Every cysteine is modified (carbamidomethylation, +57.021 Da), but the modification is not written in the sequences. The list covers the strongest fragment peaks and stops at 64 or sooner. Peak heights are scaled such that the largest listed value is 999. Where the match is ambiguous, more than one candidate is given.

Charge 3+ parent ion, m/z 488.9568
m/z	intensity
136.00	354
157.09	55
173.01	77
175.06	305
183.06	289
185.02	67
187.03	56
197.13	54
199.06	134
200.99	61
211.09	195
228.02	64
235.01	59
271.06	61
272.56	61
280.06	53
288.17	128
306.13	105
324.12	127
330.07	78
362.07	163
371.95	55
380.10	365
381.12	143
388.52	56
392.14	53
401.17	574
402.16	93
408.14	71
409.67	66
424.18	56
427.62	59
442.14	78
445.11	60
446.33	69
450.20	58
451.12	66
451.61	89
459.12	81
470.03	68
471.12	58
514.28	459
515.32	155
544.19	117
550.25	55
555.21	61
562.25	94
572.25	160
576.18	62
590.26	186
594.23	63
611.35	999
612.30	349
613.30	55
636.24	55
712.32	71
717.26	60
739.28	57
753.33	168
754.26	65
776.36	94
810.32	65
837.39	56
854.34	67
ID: ELHPIYTPILIR 0.99
Modified residues: none
Chemical formula: C70H113N17O17
Calculated mass: 1463.8500 Da
Share of listed intensity explained: 61%
Backbone bonds with an ion: 8 of 11
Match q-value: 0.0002
Protein match: Pentapeptide repeat (Tery_0271, Q119S0)
Organism: Trichodesmium erythraeum
Order not fixed by the main ion series: E1-H3, P4-I5
Labelled peaks:
136.00	354	immonium Y
157.09	55	y1-H2O
173.01	77	unknown
175.06	305	y1
183.06	289	unknown
185.02	67	unknown
187.03	56	unknown
197.13	54	unknown
199.06	134	unknown
200.99	61	unknown
211.09	195	unknown
228.02	64	unknown
235.01	59	unknown
271.06	61	unknown
272.56	61	unknown
280.06	53	unknown
288.17	128	y2
306.13	105	y5++
324.12	127	unknown
330.07	78	unknown
362.07	163	b3-H2O
371.95	55	unknown
380.10	365	b3
381.12	143	unknown
388.52	56	unknown
392.14	53	unknown
401.17	574	y3
402.16	93	y3 isotope
408.14	71	unknown
409.67	66	unknown
424.18	56	unknown
427.62	59	b7++
442.14	78	unknown
445.11	60	unknown
446.33	69	unknown
450.20	58	unknown
451.12	66	unknown
451.61	89	unknown
459.12	81	b4-H2O
470.03	68	unknown
471.12	58	unknown
514.28	459	y4
515.32	155	y4 isotope
544.19	117	unknown
550.25	55	unknown
555.21	61	unknown
562.25	94	a5
572.25	160	b5-H2O
576.18	62	unknown
590.26	186	b5
594.23	63	unknown
611.35	999	y5
612.30	349	y5 isotope
613.30	55	unknown
636.24	55	unknown
712.32	71	y6
717.26	60	unknown
739.28	57	unknown
753.33	168	b6
754.26	65	b6 isotope
776.36	94	unknown
810.32	65	unknown
837.39	56	unknown
854.34	67	b7

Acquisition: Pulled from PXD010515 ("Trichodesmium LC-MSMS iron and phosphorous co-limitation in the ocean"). Organism: Trichodesmium erythraeum IMS101. Sample conditions: strain: IMS101. Protease: trypsin. MS used: Orbitrap Fusion. Fragment m/z values are accurate only to about 0.5.